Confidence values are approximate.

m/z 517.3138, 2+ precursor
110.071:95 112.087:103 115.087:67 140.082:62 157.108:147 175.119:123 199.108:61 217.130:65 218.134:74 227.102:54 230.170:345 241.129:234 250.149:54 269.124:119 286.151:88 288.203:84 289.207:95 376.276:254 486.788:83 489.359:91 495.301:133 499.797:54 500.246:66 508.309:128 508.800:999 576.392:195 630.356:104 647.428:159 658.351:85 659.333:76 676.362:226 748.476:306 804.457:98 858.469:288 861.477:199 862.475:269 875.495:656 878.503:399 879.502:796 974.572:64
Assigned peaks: 112.087 imm(R-NH3), 230.170 intact tag, 269.124 b2-NH3, 286.151 b2, 376.276 y1, 489.359 y2, 508.309 parent-H2O++, 508.800 parent-NH3++, 576.392 y3, 630.356 a6, 647.428 y4, 658.351 b6, 748.476 y5
Sequence: RETASLK[TMT6plex]
How sure: 99%
Could also be: none found
Chemical formula: C41[13C]4H81N12[15N]O14
Theoretical neutral mass: 1032.6130 Da
Mass error: -0.0 ppm
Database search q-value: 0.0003
Order not shown by the fragments: R1-E2

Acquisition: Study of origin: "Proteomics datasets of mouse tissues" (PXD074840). The sample under study is from Mus musculus. Conditions of this sample: strain: C57BL/6N; sex: male and female mixed in TMT set. The protease used was trypsin. Fragmentation: HCD; instrument: Orbitrap Exploris 240.